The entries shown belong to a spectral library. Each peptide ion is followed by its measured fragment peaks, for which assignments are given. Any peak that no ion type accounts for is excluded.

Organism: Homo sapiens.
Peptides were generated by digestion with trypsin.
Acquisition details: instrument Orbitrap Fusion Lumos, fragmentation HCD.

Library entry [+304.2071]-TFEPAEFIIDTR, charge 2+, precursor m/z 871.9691
120.081; 173 = immonium F
158.092; 40 = y1-NH3
175.119; 107 = y1
258.155; 29 = y2-H2O
259.140; 87 = y2-NH3
276.167; 999 = y2
298.140; 52 = internal EPA
305.214; 130 = intact tag
391.195; 29 = y3
406.262; 138 = b1
445.209; 33 = internal FEPA
553.331; 52 = b2
558.292; 35 = internal PAEFI
654.376; 29 = a3
682.374; 286 = b3
764.428; 66 = y6
850.461; 44 = b5
863.460; 77 = parent-NH3 2+
979.505; 107 = b6
1061.561; 160 = y9
1126.575; 63 = b7
1467.766; 84 = b10
1468.770; 147 = b10 M+1
Reliability: 99%

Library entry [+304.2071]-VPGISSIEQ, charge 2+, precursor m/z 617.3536
147.077; 241 = y1
155.082; 16 = internal PG
173.128; 50 = internal IS-CO
201.123; 26 = internal IS
215.139; 14 = internal IE-CO
243.134; 30 = internal IE
258.109; 374 = y2-H2O
268.165; 31 = internal PGI
276.119; 64 = y2
305.214; 81 = intact tag
330.166; 10 = internal SIE
355.198; 30 = internal PGIS
376.288; 146 = a1
389.203; 13 = y3
404.283; 999 = b1
417.198; 13 = internal SSIE
442.230; 25 = internal PGISS
555.314; 11 = internal PGISSI
558.358; 465 = b3
643.447; 56 = a4
671.442; 172 = b4
740.463; 77 = b5-H2O
758.473; 93 = b5
817.509; 28 = a6
827.494; 366 = b6-H2O
830.424; 19 = y8
845.505; 271 = b6
930.594; 28 = a7
940.574; 45 = b7-H2O
958.589; 55 = b7
1087.631; 43 = b8
Reliability: 99%

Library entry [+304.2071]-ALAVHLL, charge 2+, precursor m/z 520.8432
110.071; 652 = immonium H
223.155; 55 = internal HL-CO
237.135; 16 = internal VH
245.186; 29 = y2
251.150; 86 = internal HL
305.214; 13 = intact tag
376.252; 56 = b1
382.245; 69 = y3
398.754; 247 = b5 2+
455.296; 25 = b6 2+
489.336; 107 = b2
532.378; 21 = a3
560.373; 498 = b3
631.447; 67 = a4
659.441; 999 = b4
768.505; 11 = a5
796.500; 21 = b5
Reliability: 98%